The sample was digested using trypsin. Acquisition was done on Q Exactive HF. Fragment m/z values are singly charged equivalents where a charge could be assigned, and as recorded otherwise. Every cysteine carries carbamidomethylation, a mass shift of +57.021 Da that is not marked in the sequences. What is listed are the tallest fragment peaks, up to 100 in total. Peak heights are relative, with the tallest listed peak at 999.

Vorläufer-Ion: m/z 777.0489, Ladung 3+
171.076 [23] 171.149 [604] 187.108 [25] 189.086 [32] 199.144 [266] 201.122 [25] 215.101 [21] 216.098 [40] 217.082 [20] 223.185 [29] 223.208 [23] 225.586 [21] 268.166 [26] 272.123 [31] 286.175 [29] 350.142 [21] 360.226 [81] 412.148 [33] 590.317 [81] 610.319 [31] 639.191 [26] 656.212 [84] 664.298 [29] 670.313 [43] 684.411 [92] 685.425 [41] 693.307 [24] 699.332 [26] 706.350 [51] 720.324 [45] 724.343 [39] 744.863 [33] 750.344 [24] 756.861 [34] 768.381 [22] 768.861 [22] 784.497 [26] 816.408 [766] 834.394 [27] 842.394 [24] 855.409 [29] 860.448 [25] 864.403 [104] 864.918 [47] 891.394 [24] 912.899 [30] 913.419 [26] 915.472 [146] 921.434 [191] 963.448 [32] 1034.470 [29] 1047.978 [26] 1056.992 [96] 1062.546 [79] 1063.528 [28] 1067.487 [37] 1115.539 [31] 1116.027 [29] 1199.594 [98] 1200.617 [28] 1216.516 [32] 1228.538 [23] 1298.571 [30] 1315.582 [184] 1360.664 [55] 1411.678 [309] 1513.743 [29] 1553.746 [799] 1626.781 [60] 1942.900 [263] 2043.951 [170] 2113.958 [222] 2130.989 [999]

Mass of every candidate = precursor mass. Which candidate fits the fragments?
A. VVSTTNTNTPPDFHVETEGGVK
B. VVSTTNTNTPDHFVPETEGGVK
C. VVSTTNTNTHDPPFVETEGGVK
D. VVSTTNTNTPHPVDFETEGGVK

(B)
b and y ions matched in the spectrum: 14 for A, 19 for B, 15 for C and 14 for D.

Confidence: very strong
What each peak is: 2130.99 y20, 816.41 y8, 171.15 a2, 1411.68 y13, 199.14 b2, 1942.90 y18, 2113.96 y20-NH3, 921.43 y17^2, 2043.95 y19, 915.47 y9, 864.40 y16^2, 1199.59 y11, 1056.99 y20-H2O^2, 590.32 y6, 360.23 y4, 1062.55 y10, 1626.78 y15, 706.35 y13^2, 216.10 internal-TN, 756.86 y14^2, 189.09 internal-ST, 963.45 y18-NH3^2, 1115.54 y21^2, 1513.74 b14, 855.41 y16-H2O^2, 286.18 b3, 699.33 b13-NH3^2, 268.17 b3-H2O, 187.11 internal-VS, 171.08 internal-ST-H2O